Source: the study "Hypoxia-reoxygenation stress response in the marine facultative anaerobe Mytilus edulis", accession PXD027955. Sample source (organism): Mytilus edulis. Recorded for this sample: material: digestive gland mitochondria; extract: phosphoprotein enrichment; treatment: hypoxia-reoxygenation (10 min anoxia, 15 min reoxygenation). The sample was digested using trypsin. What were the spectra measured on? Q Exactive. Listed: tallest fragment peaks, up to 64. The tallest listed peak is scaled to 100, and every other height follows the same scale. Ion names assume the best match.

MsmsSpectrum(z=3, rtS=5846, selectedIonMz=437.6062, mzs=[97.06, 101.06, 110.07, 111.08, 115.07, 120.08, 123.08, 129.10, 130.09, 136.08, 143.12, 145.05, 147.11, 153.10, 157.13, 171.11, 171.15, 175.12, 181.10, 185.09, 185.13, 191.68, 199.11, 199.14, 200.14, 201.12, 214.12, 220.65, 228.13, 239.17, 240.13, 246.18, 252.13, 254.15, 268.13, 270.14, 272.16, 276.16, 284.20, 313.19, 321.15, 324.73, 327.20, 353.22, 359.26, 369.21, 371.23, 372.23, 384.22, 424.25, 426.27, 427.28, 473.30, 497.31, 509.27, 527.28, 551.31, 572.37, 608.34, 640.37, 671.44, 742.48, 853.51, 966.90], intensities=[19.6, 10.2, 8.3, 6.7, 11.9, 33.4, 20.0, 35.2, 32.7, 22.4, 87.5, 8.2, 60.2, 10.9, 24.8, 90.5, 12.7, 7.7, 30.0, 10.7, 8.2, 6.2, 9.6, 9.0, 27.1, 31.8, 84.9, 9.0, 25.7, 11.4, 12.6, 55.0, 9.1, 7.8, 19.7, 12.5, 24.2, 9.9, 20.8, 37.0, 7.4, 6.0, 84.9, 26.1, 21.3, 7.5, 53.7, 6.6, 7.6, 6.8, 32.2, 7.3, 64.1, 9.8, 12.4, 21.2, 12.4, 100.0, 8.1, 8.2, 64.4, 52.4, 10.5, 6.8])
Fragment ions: y1-H2O 129.10, y1-NH3 130.09, a2 143.12, y1 147.11, b2-H2O 153.10, int(AI-CO) 157.13, b2 171.11, int(VV-CO) 171.15, int(PT-H2O) 181.10, int(SP) 185.09, int(AI) 185.13, int(PT) 199.11, int(VV) 199.14, int(NL-CO) 200.14, int(IS) 201.12, int(VN) 214.12, int(NL) 228.13, y2 246.18, int(PTA-H2O) 252.13, int(AIS-H2O) 254.15, int(PTA) 270.14, int(AIS) 272.16, b3 284.20, int(VVN) 313.19, int(VNL) 327.20, b4-H2O 353.22, y3 359.26, int(AISP) 369.21, b4 371.23, int(AVVN) 384.22, int(VVNL) 426.27, y4 473.30, b6-H2O 551.31, y5 572.37, b7 640.37, y6 671.44, y7 742.48
Sequence: VAISPTAVVNLVK
Chance of being right: 99%
Alternative assignments: none close
Formula: C60H107N15O17
Bonds covered: 10 of 12
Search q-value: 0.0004
From protein: proton-translocating NAD(P)(+) transhydrogenase (MEDL_67660, A0A8S3VMN0)
Protein positions: 67-79
Protein's organism: Mytilus edulis
Order taken from the database: V1-A2, P5-T6